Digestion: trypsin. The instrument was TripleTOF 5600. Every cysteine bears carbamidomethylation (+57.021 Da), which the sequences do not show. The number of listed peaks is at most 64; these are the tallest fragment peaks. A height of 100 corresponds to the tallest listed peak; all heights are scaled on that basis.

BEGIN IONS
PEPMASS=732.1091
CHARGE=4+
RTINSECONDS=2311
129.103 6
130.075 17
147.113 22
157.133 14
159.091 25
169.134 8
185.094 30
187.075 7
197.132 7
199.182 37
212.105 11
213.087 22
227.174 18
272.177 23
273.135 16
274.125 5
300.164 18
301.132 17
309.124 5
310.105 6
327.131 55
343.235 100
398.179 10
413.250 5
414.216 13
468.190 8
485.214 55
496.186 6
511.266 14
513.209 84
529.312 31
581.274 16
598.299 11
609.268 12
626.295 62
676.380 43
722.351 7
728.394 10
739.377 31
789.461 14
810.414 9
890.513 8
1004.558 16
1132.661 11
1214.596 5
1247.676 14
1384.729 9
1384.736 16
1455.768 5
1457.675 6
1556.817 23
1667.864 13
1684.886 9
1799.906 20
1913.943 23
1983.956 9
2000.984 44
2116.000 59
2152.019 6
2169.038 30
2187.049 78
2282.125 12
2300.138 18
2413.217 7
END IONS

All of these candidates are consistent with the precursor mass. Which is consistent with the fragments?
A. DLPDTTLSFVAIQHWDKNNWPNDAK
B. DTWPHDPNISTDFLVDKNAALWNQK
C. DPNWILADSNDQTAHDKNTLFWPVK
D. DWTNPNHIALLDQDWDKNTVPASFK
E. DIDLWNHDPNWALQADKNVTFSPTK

Result: C, DPNWILADSNDQTAHDKNTLFWPVK. Compare the matched b and y ions: 1 for A, 1 for B, 27 for C, 1 for D and 2 for E.

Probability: 0.99
Peak assignments:
mz,ion
343.235,y3
513.209,b4
2187.049,y19
626.295,b5
2116.000,y18
485.214,a4
327.131,b3
2000.984,y17
676.380,y5
199.182,internal IL-CO
739.377,b6
529.312,y4
2169.038,y19-H2O
185.094,a2
159.091,Imm-W
1913.943,y16
1556.817,y13
213.087,b2
147.113,y1
1799.906,y15
2300.138,y20
227.174,internal IL
301.132,internal NW
1384.736,y11
1004.558,y8
273.135,internal NW-CO
789.461,y6
1247.676,y10
511.266,internal PNWI
1667.864,y14-NH3
414.216,internal NWI
609.268,b5-NH3
2282.125,y20-H2O
212.105,internal PN
1132.661,y9
598.299,a5
728.394,y12++
810.414,b7
1983.956,y17-NH3
1684.886,y14
890.513,y7
2413.217,y21
722.351,b6-NH3
496.186,b4-NH3
129.103,y1-H2O
310.105,b3-NH3
1455.768,y12
309.124,b3-H2O